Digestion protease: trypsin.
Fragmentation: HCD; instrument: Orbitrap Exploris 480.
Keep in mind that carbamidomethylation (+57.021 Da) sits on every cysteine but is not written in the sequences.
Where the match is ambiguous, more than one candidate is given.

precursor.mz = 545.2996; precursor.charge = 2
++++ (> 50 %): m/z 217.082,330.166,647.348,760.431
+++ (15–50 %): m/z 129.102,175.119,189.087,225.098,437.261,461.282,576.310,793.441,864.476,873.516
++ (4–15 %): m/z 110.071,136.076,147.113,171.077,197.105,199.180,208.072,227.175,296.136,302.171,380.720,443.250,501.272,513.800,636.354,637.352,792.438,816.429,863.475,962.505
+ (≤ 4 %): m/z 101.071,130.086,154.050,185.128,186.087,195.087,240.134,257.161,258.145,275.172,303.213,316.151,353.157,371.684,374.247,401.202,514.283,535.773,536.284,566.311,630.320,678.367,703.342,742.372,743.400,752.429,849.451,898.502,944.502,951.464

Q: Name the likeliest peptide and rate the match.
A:
1) SEIIADSAKR [99%]

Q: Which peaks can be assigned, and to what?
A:
- y_6, 647.348
- y_7, 760.431
- b_2, 217.082
- b_3, 330.166
- y_8, 873.516
- y_5, 576.310
- a_2, 189.087
- y_8++, 437.261
- y_1, 175.119
- y_4, 461.282
- internal II-CO, 199.180
- y_7++, 380.720
- b_4, 443.250
- internal II, 227.175
- a_3, 302.171
- internal IA, 185.128
- y_3, 374.247
- y_2, 303.213
- y_6-NH3, 630.320
- b_5, 514.283
- y_7-NH3, 743.400

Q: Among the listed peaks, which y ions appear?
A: y1, y2, y3, y4, y5, y6, y7 and y8.